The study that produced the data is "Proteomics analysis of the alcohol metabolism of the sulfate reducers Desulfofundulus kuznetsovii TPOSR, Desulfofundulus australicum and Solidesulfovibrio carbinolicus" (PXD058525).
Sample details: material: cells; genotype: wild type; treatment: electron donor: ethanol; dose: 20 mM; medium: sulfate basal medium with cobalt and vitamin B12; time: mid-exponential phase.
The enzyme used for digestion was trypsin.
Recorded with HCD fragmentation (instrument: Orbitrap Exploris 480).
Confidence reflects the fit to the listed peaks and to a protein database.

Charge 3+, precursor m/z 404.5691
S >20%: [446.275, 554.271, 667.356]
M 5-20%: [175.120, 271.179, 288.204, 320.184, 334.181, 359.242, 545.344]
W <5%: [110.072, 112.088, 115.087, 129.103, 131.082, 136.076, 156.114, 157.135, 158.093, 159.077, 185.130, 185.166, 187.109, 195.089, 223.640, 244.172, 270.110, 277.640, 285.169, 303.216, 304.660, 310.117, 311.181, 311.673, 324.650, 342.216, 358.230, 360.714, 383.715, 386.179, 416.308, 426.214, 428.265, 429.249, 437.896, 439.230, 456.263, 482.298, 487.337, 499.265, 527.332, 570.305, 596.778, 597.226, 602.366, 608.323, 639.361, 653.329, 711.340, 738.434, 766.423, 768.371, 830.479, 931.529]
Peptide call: GARPGDLVSAIR
Estimated probability: 99%
Also possible: none in contention
Modified residues: none; Precursor mass error: +6.0 ppm; Cleavages seen: 8 of 11; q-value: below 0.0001; Protein: Heterodisulfide reductase subunit E (C3Y92_17690, A0A4P6HNY6); Protein positions: 85-96; Neutral mass: 1210.685 Da; Order taken from the database: G1-R3, G5-D6
Peak labels: immonium R-NH3 112.088; internal SA-CO 131.082; internal AI-CO 157.135; y1-NH3 158.093; internal SA 159.077; y1 175.120; internal AI 185.130; internal VS 187.109; y4++ 223.640; internal PGD 270.110; y2-NH3 271.179; b6++ 277.640; b3 285.169; y2 288.204; b7++ 334.181; y3-NH3 342.216; y3 359.242; b8++ 383.715; internal RPGD 426.214; y4-H2O 428.265; y4-NH3 429.249; y4 446.275; y5-H2O 527.332; y5 545.344; b6 554.271; a7 639.361; b7 667.356; a8 738.434; b8 766.423; y8 830.479
Likely co-fragmented peptide: IDRNPLDGHATDLDAIKR (5+, m/z 404.82): y2 303.216; y4 487.337; b4 499.265; y5 602.366; y8 931.529